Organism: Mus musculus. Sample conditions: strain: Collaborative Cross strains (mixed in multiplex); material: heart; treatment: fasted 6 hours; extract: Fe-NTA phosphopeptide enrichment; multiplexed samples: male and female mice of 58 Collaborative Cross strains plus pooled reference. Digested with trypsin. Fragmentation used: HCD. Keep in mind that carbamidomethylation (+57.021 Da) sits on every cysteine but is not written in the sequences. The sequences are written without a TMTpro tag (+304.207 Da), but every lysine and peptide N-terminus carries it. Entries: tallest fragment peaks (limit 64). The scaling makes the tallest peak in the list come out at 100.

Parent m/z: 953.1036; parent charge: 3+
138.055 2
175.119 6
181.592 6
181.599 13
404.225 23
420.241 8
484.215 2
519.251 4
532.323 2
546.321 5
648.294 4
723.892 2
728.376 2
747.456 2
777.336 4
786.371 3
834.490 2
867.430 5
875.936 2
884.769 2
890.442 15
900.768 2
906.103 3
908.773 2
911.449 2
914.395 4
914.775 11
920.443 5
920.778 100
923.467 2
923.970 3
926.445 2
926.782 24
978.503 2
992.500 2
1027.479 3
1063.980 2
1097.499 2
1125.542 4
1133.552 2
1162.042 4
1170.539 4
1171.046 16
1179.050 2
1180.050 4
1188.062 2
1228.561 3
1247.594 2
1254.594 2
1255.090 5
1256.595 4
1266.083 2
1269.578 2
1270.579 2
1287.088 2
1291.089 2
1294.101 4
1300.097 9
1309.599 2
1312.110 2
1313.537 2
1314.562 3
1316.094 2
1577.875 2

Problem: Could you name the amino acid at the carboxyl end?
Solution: The residue is arginine (R).

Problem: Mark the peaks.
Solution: 175.119 = y1 +R; 404.225 = y3 +TQ; 519.251 = y4 +D; 648.294 = y5 +E; 777.336 = y6 +E; 914.395 = y7 +H; 1027.479 = y8 +L; 420.241 = b1 +D; 747.456 = b4 +LTL; 834.490 = b5 +S; 546.321 = b7(2+) +TR; 723.892 = b10(2+) +PEE; 1170.539 = y20-H3PO4(2+); 923.467 = b14-H3PO4(2+); 920.443 = parent-H3PO4(3+); 923.970 = b14-H3PO4(2+)+i

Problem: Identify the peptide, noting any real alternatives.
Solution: DLTLSTRPEEGCS[Phospho]LHEEDTQR
Assignment confidence: secure, 99%

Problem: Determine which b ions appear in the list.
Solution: b1, b4, b5, b7 and b10.